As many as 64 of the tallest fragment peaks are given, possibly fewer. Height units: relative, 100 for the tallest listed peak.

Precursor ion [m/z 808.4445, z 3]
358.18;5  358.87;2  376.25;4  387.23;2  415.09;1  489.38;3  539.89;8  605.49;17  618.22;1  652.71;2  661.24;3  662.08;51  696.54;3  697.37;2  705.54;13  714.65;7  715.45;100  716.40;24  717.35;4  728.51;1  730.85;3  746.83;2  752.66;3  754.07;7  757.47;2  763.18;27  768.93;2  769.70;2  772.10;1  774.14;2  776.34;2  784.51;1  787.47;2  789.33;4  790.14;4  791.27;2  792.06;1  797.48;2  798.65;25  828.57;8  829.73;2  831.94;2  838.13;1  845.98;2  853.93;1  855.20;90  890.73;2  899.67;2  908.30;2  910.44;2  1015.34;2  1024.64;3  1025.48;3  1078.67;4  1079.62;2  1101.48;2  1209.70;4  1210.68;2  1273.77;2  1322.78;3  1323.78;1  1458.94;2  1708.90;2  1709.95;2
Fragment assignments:
ion	m/z
y1	376.25
y2	489.38
b7^2+	539.89
b8^2+	605.49
b9^2+	662.08
b10-H2O^2+	696.54
b10^2+	705.54
y4	715.45
y4 iso1	716.40
b11-H2O^2+	754.07
b11^2+	763.18
b12^2+	798.65
y5	828.57
y5 iso1	829.73
b13-H2O^2+	845.98
b13^2+	855.20
b16^2+	1024.64
b7	1078.67
b7 iso1	1079.62
b8	1209.70
b8 iso1	1210.68
b9	1322.78
b9 iso1	1323.78
b13	1708.90
b13 iso1	1709.95
Top hit: (+229.16)-VSSFEEK(+42.01)MISDAIPELK(+229.16) (confidence 0.99)
PTMs: a TMT 6/10/11-plex tag on the N-terminus, acetylation on K7 and a TMT 6/10/11-plex tag on K17 | Mass error: +1.9 ppm | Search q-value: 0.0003 | Observed mass: 2422.312 Da | Order not shown by the fragments: V1-K7, P14-E15

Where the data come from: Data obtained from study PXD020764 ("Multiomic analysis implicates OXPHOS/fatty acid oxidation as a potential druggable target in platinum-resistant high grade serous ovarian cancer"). Origin (species): Homo sapiens. Experimental condition: material: cells; health: high grade serous ovarian cancer; extract: acetyl-lysine peptide enrichment (acetylome); multiplexed conditions: cell line pairs (platinum-sensitive and resistant), carboplatin 8 h, 24 h or vehicle, plus bridge channel. The peptides result from digestion with trypsin. Mass spectrometer Orbitrap Fusion, fragmentation CID. Fragment m/z values are accurate only to about 0.5.